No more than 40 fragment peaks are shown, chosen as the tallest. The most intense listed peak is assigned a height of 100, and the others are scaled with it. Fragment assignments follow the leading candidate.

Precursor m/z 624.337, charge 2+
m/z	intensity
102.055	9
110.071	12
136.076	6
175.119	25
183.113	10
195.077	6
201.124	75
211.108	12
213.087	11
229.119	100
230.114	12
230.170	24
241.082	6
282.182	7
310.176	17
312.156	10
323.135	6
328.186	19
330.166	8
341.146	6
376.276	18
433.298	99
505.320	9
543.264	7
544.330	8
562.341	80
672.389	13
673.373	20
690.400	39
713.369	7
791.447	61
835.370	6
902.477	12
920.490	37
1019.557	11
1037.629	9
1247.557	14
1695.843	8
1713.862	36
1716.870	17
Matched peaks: 376.28 (y1) | 433.30 (y2) | 562.34 (y3) | 690.40 (y4) | 791.45 (y5) | 920.49 (y6) | 1019.56 (y7) | 229.12 (b2) | 328.19 (b3) | 544.33 (y3-H2O) | 672.39 (y4-H2O) | 673.37 (y4-NH3) | 902.48 (y6-H2O) | 211.11 (b2-H2O) | 310.18 (b3-H2O) | 102.06 (a1) | 201.12 (a2) | 230.11 (int. TQ) | 312.16 (int. VET-H2O) | 330.17 (int. VET) | 230.17 (intact tag)
Putative peptide: EVVETQEGK(+229.16)
Certainty: very strong, 99%
Modifications: a TMT 6/10/11-plex tag on K9 | Elemental formula: C50[13C]4H91N12[15N]O20 | Calculated mass: 1246.6608 Da | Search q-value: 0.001 | Species: Homo sapiens | Precursor neutral mass: 1246.659 Da | Residues the ladder does not order: E1-V2

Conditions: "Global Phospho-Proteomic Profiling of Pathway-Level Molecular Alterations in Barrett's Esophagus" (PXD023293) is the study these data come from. The sample was sourced from Homo sapiens. Recorded for this sample: material: esophageal biopsy; multiplexed: Barrett's esophagus, paired adjacent normal and non-Barrett's control biopsies. Digested with trypsin. Measured on Q Exactive HF-X. Multiply charged fragments may be listed at their singly charged m/z, since the data were charge-deconvoluted.